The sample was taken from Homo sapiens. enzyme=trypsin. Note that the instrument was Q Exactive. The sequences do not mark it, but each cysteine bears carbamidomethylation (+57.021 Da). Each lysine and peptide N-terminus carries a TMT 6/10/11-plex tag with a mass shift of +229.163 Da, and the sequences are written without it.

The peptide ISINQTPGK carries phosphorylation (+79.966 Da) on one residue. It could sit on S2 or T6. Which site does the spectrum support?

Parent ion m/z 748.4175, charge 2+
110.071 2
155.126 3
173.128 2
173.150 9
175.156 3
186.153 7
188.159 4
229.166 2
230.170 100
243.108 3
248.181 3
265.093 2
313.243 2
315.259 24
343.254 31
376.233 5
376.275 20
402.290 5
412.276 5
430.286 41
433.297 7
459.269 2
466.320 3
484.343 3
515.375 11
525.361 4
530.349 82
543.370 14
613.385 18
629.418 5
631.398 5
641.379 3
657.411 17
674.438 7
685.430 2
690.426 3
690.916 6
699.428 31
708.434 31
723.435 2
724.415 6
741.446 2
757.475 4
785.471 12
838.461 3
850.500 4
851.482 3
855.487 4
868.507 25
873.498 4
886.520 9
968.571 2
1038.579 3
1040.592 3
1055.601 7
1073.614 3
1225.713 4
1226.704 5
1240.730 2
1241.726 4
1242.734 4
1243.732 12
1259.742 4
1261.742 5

Ion evidence (b2 at 430.286, b3 at 543.370 and b4 at 657.411) fits T6, not S2. Site = T6; peptide = ISINQT[+79.9663]PGK.

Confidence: near certain, 99%
Marked peaks: 230.170: tag ion; 243.108: internal NQ; 315.259: a1; 343.254: b1; 376.275: y1; 402.290: a2; 412.276: b2-H2O; 430.286: b2; 433.297: y2; 515.375: a3; 525.361: b3-H2O; 530.349: y3; 543.370: b3; 613.385: y4-H3PO4; 629.418: a4; 657.411: b4; 699.428: precursor-H3PO4++; 741.446: y5-H3PO4; 757.475: a5; 785.471: b5; 855.487: y6-H3PO4; 868.507: b6-H3PO4; 968.571: y7-H3PO4; 1055.601: y8-H3PO4